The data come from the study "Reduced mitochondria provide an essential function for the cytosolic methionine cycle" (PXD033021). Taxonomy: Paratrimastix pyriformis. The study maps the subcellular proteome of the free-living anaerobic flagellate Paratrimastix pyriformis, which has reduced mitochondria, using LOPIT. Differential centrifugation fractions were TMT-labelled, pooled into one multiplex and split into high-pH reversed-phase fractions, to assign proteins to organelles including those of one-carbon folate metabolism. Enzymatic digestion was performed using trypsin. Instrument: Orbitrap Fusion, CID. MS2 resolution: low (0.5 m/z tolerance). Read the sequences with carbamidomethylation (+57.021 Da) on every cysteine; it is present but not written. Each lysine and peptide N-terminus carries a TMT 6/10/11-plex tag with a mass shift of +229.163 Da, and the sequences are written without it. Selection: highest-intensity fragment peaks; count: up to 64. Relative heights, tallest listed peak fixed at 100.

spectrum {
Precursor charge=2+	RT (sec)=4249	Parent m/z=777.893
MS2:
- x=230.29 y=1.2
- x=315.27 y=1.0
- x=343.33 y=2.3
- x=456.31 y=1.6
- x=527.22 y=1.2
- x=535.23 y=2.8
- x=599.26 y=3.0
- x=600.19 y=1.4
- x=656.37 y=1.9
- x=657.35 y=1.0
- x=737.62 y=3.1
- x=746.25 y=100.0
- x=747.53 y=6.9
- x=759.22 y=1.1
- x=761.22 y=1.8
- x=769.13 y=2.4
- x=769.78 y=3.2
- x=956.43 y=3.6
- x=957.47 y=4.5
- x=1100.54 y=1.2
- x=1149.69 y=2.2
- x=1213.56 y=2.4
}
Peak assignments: y4 599.26, b1 +I 343.33, b2 +I 456.31, b4 +AE 656.37, b7 +AND 956.43, a1 315.27, y4 isotope 600.19, b4 isotope 657.35
Potential peptides: {"IIAEANDM[Oxidation]YNR": "90%"}
Modified residues: oxidation on M8; Monoisotopic mass: 1553.7711 Da; Explained intensity: 11%; Source protein: YgeY family selenium metabolism-linked hydrolase (PAPYR_7431, A0ABQ8UGZ3); Organism: Paratrimastix pyriformis; Precursor neutral mass: 1553.771 Da; Order not fixed by the main ion series: A3-E4, A5-D7, M8-R11